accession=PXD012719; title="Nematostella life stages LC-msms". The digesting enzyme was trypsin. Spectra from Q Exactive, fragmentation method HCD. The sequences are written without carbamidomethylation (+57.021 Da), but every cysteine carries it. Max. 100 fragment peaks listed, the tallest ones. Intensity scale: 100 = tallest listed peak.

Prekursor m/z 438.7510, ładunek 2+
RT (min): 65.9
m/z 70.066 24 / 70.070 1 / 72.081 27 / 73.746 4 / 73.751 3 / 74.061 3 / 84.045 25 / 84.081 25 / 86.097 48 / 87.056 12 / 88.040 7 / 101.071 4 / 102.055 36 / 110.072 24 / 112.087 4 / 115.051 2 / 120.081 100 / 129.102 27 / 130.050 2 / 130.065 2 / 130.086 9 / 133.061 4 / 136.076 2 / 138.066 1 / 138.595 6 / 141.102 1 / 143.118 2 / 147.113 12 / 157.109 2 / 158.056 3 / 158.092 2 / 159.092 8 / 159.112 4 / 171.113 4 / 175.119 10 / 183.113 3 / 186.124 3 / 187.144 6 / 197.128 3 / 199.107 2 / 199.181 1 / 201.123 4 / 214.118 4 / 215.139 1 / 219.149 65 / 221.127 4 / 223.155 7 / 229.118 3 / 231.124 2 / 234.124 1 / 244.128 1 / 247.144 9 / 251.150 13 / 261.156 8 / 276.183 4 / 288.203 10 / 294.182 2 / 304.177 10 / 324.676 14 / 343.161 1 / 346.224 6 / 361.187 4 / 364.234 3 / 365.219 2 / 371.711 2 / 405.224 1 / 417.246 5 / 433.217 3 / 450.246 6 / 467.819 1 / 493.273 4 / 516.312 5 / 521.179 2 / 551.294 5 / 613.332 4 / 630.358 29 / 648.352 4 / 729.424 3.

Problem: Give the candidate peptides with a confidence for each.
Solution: FVNVELR
ID confidence: 99%

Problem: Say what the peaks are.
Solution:
ion	m/z
imm(V)	72.081
imm(E-H2O)	84.045
imm(L/I)	86.097
imm(N)	87.056
imm(E)	102.055
imm(R-NH3)	112.087
imm(F)	120.081
y(1)-H2O	157.109
y(1)-NH3	158.092
y(1)	175.119
internal VN-CO	186.124
internal VE-CO	201.123
internal VN	214.118
a(2)	219.149
internal VE	229.118
b(2)	247.144
y(2)	288.203
internal NVE	343.161
b(3)	361.187
y(6)^2	365.219
y(3)	417.246
y(4)	516.312
y(5)-NH3	613.332
y(5)	630.358
y(6)	729.424

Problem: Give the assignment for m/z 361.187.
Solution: That peak, m/z 361.187, is b(3): the first 3 residues (FVN), charge 1+.

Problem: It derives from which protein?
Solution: Isoleucine--tRNA ligase, cytoplasmic (NEMVEDRAFT_v1g168885, A7SCA3), residues 1079 to 1085.